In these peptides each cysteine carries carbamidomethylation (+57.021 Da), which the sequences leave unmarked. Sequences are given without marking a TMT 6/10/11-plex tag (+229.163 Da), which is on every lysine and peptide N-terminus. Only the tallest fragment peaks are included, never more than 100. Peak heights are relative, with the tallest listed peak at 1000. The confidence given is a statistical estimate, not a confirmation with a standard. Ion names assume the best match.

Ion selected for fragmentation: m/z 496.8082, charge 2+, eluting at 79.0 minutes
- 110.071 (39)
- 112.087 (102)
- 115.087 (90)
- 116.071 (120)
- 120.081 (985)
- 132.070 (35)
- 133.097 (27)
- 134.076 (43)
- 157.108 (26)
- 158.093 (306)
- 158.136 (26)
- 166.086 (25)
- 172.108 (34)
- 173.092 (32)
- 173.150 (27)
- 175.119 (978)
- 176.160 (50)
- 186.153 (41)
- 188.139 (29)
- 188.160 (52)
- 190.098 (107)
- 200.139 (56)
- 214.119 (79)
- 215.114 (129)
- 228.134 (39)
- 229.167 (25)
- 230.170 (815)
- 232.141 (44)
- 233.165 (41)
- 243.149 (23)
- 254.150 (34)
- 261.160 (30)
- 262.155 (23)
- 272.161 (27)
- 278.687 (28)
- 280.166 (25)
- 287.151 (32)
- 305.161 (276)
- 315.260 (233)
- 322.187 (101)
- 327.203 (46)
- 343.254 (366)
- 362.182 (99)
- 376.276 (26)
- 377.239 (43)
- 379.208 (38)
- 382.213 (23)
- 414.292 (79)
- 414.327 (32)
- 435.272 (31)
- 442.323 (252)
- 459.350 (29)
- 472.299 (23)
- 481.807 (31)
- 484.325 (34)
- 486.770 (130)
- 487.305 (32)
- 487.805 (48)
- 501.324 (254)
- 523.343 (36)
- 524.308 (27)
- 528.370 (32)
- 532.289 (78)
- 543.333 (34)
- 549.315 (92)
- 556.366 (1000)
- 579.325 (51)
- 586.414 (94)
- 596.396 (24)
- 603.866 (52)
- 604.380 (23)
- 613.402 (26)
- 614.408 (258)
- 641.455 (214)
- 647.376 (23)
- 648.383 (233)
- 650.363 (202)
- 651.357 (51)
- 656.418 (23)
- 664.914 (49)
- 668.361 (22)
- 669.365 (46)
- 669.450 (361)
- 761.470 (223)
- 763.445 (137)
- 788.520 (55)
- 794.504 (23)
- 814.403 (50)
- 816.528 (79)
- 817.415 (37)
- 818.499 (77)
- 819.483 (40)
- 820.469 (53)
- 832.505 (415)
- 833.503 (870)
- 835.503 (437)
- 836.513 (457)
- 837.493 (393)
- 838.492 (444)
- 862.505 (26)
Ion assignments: 175.119: y1; 232.141: y2; 379.208: y3; 579.325: y5; 650.363: y6; 343.254: b1; 414.292: b2; 501.324: b3; 614.408: b4; 761.470: b5; 818.499: b6; 157.108: y1-18; 158.093: y1-17; 215.114: y2-17; 362.182: y3-17; 596.396: b4-18; 315.260: a1; 586.414: a4; 487.805: p-18(2+); 254.150: internal-ASL-18; 272.161: internal-ASL; 112.087: immonium R-17; 120.081: immonium F; 230.170: cleaved tag; 651.357: y6 isotope
Peptide: LASLFGR, probability 99%
Formula: C43[13C]4H78N11[15N]O11
Mass error: +0.1 ppm
Share of listed intensity explained: 40%
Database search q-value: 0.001
Protein: Putative thiosulfate sulfurtransferase (rhdA, P27477)
Organism: Synechococcus elongatus
Observed mass: 991.602 Da
Order taken from the database: none

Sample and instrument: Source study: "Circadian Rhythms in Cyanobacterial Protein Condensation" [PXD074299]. Source organism: Synechococcus elongatus PCC 7942 = FACHB-805. Sample conditions: strain: PCC 7942; time: dusk; extract: soluble supernatant fraction. Cleavage enzyme: trypsin. The mass spectrometer used was Orbitrap Fusion Lumos, with HCD as the fragmentation method.